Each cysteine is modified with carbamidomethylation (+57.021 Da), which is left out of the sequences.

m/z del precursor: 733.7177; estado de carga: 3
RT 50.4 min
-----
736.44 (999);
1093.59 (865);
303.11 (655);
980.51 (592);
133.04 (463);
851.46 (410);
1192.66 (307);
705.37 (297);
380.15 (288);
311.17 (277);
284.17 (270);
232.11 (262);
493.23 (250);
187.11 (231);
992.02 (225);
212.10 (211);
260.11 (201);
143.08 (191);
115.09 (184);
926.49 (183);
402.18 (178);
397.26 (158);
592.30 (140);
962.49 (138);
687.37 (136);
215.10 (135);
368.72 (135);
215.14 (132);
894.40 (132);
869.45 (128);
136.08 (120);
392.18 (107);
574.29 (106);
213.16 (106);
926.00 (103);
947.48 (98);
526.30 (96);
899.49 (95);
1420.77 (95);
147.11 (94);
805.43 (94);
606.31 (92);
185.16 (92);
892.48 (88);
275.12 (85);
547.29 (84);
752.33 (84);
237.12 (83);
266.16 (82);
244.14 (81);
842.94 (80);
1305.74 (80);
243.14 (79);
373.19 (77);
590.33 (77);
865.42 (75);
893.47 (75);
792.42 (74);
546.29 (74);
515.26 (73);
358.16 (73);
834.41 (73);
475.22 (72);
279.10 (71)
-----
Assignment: AACVLTYDLVLEDPLELHK, 99%
PTMs: only the fixed ones
Chemical formula: C99H159N23O31S
Backbone bonds with an ion: 16 of 18
Peaks accounted for: 115.09 (a2+) | 133.04 (Imm-C(cam)) | 136.08 (Imm-Y) | 143.08 (b2+) | 147.11 (y1+) | 185.16 (internal VL-CO) | 213.16 (internal VL) | 215.14 (internal LT) | 232.11 (internal CV-CO) | 243.14 (internal LE) | 260.11 (internal CV) | 266.16 (y2-H2O+) | 275.12 (a3+) | 279.10 (internal YD) | 284.17 (y2+) | 303.11 (b3+) | 358.16 (internal LED) | 368.72 (y6++) | 373.19 (internal CVL) | 380.15 (internal TYD) | 392.18 (internal YDL) | 397.26 (y3+) | 402.18 (b4+) | 493.23 (internal LTYD) | 515.26 (b5+) | 526.30 (y4+) | 547.29 (y9++) | 590.33 (internal PLELH) | 736.44 (y6+) | 792.42 (y13++) | 842.94 (y14++) | 851.46 (y7+) | 894.40 (b8+) | 899.49 (y15++) | 962.49 (y8-H2O+) | 980.51 (y8+) | 1093.59 (y9+) | 1192.66 (y10+) | 1305.74 (y11+) | 1420.77 (y12+)

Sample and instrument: Experimental condition: run type: standard; material: synthetic tryptic peptide pool. Instrument: Orbitrap Fusion ETD, HCD. The peptides are synthetic standards.